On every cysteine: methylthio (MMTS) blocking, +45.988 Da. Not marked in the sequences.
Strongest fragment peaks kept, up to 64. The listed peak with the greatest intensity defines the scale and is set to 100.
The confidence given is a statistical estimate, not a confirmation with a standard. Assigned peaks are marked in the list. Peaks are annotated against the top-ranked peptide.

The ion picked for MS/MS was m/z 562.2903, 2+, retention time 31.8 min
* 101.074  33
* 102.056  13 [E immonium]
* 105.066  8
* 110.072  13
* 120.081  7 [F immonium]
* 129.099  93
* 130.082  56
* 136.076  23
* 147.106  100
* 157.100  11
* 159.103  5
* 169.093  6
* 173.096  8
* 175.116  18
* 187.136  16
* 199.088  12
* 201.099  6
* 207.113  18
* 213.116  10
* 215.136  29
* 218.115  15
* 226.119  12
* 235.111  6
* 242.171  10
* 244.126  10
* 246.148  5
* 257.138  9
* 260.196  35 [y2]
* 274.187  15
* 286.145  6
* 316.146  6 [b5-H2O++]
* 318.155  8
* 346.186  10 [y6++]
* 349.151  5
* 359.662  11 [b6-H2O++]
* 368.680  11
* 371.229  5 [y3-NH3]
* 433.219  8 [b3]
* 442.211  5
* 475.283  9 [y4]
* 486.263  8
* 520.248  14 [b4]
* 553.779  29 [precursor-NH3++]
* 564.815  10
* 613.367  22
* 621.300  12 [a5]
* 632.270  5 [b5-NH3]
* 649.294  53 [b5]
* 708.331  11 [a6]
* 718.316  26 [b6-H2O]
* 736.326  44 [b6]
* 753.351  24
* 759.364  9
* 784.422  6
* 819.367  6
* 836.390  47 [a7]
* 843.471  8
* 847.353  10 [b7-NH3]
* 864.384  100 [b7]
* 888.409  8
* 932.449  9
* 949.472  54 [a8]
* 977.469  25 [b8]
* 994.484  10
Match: REFSESQLK (secure)
Modifications: none
Molecular formula: C48H78N14O17
Theoretical neutral mass: 1122.5669 Da
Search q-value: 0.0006
From protein: Transgelin (TAGLN, P19966)

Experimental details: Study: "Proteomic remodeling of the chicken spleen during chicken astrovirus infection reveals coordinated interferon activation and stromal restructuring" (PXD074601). Sample: Gallus gallus. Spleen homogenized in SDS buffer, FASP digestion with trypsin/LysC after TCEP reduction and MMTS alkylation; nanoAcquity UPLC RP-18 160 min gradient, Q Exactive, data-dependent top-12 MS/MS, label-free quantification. The protein sample was treated with trypsin for digestion. Run on Q Exactive.